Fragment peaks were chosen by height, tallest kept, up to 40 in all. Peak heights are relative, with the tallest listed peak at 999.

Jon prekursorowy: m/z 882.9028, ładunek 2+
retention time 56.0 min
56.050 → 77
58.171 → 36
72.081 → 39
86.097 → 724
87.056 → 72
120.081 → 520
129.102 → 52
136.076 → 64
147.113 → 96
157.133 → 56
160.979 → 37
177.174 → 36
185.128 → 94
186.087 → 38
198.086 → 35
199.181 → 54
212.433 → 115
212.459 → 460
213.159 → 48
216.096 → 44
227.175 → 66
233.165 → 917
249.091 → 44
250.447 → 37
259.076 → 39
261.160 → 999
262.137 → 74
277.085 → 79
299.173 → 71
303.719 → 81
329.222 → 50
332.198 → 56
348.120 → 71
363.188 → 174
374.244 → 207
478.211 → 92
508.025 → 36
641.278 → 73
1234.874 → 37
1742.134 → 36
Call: FLLANTSDFDYDTDK
Match probability: 99%
Elemental formula: C79H113N17O29
Theoretical neutral mass: 1763.7890 Da
Error: +1.2 ppm
Bonds covered: 7 of 14
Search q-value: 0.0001
Protein match: Isoleucine--tRNA ligase (ileS, A0A3F3H804)
Residues: 656-670
Organism: Fructobacillus tropaeoli
Marked peaks:
ion	m/z
y1	147.113
y2	262.137
y3	363.188
y4	478.211
y5	641.278
b2	261.160
b3	374.244
y1-H2O	129.102
a2	233.165
internal LA-CO	157.133
internal LA	185.128
internal AN	186.087
internal NT-H2O	198.086
internal LL-CO	199.181
internal NT	216.096
internal LL	227.175
internal LAN	299.173
imm. L/I	86.097
imm. N	87.056
imm. F	120.081
imm. Y	136.076

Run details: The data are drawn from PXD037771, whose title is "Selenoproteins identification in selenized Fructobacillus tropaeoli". The biological material was derived from Fructobacillus tropaeoli. Recorded for this sample: strain: CRL 2034; material: cell-free extract; medium: MRSf; time: 24 h growth; extract: size-exclusion chromatography selenium peak fraction, trypsin digest. Digestion protease: trypsin. Acquisition: HCD on Q Exactive HF.